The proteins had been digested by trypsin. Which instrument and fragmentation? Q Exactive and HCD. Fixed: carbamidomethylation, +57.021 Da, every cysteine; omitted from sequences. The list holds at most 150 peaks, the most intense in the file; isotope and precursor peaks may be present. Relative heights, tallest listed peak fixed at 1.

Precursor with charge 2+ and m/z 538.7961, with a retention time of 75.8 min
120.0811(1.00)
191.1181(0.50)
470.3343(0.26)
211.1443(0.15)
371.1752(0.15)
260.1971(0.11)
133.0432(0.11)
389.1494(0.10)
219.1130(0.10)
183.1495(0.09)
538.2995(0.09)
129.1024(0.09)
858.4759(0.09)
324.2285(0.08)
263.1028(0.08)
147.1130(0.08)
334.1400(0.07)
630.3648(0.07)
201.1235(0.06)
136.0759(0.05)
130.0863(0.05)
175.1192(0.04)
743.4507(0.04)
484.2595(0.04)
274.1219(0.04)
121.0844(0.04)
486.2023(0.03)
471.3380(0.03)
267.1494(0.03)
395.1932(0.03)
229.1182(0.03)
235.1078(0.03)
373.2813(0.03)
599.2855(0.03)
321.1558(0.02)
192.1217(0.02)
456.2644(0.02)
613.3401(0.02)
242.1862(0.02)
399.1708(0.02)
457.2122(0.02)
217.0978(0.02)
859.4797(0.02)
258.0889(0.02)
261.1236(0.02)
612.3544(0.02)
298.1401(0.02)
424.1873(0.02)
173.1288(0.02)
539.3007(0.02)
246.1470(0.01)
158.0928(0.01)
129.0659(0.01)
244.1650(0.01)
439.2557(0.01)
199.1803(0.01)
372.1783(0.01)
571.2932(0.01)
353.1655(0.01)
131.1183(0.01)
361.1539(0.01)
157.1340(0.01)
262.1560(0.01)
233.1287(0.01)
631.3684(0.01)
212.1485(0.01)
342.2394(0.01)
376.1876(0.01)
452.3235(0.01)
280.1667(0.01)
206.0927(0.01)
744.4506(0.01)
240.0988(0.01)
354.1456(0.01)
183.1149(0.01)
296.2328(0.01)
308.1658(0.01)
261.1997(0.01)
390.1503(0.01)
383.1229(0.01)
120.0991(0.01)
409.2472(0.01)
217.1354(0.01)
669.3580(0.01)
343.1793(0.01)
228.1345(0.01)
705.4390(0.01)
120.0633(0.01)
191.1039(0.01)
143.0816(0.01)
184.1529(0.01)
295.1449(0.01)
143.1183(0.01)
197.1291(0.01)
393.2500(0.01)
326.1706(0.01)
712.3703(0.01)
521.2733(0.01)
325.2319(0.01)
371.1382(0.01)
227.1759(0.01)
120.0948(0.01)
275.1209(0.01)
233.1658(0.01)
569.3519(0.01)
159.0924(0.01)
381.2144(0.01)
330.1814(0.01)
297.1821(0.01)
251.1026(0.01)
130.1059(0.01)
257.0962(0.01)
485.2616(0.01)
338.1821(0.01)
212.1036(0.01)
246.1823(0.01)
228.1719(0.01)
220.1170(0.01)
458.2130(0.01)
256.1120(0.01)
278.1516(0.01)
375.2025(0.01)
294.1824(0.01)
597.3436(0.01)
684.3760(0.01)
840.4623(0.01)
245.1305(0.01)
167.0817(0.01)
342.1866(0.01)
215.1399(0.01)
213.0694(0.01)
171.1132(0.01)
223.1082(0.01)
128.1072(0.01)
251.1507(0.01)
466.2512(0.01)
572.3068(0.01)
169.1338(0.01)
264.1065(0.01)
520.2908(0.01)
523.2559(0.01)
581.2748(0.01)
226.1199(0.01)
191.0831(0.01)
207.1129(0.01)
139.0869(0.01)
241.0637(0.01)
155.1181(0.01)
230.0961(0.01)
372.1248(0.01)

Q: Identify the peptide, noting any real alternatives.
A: AFDLCPLLK
Posterior probability: 99%

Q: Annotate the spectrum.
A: 120.0811 [immonium F]; 121.0844 [immonium F M+1]; 129.1024 [y1-H2O]; 130.0863 [y1-NH3]; 130.1059 [y1-H2O M+1]; 133.0432 [immonium C(cam)]; 147.1130 [y1]; 183.1495 [int PL-CO]; 184.1529 [int PL-CO M+1]; 191.1181 [a2]; 192.1217 [a2 M+1]; 199.1803 [int LL-CO]; 201.1235 [int DL-CO]; 211.1443 [int PL]; 212.1485 [int PL M+1]; 219.1130 [b2]; 220.1170 [b2 M+1]; 227.1759 [int LL]; 229.1182 [int DL]; 230.0961 [int CP-CO]; 235.1078 [int FD-CO]; 242.1862 [y2-H2O]; 258.0889 [int CP]; 260.1971 [y2]; 261.1997 [y2 M+1]; 263.1028 [int FD]; 264.1065 [int FD M+1]; 274.1219 [int LC]; 324.2285 [int PLL]; 325.2319 [int PLL M+1]; 334.1400 [b3]; 371.1752 [int LCP]; 372.1783 [int LCP M+1]; 373.2813 [y3]; 376.1876 [int FDL]; 389.1494 [int DLC]; 390.1503 [int DLC M+1]; 452.3235 [y4-H2O]; 470.3343 [y4]; 471.3380 [y4 M+1]; 484.2595 [int LCPL]; 485.2616 [int LCPL M+1]; 486.2023 [int DLCP]; 613.3401 [y5-NH3]; 630.3648 [y5]; 631.3684 [y5 M+1]; 743.4507 [y6]; 744.4506 [y6 M+1]; 840.4623 [y7-H2O]; 858.4759 [y7]; 859.4797 [y7 M+1]